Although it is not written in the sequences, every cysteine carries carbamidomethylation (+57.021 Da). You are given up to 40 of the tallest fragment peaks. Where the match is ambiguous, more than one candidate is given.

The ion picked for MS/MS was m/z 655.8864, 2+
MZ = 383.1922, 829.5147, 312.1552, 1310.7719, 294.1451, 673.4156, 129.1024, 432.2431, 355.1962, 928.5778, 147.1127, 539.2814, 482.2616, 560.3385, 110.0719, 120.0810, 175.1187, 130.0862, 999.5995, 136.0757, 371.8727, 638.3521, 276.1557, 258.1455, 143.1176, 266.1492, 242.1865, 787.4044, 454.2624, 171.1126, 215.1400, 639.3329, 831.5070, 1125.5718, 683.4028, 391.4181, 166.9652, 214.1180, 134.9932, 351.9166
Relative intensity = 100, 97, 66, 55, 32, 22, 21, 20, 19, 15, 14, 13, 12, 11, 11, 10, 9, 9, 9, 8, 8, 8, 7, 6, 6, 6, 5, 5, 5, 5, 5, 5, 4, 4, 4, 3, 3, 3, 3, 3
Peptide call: (-17.03)-QTVAVGVIKGVEK - 99%
Calculated mass: 1309.7606 Da
Mass error: -1.8 ppm
Residues whose order the peaks leave open: Q1-V3, G10-V11
Interpreted peaks:
  383.1922 b4
  829.5147 y8
  312.1552 b3
  1310.7719 prec
  294.1451 b3-H2O
  673.4156 y6
  129.1024 y1-H2O
  432.2431 y4
  355.1962 a4
  928.5778 y9
  147.1127 y1
  539.2814 b6
  482.2616 b5
  560.3385 y5
  130.0862 y1-NH3
  638.3521 b7
  276.1557 y2
  258.1455 y2-H2O
  143.1176 internal-VA-CO
  242.1865 internal-IK
  454.2624 a5
  171.1126 internal-VA

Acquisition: Species: Brachypodium distachyon. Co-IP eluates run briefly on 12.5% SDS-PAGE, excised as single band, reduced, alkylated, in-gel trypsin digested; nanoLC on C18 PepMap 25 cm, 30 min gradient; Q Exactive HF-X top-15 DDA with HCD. Sample details: material: leaf; health: healthy; extract: co-immunoprecipitation eluate, in-gel trypsin digest. Protease used: trypsin. Multiply charged fragments may be listed at their singly charged m/z, since the data were charge-deconvoluted.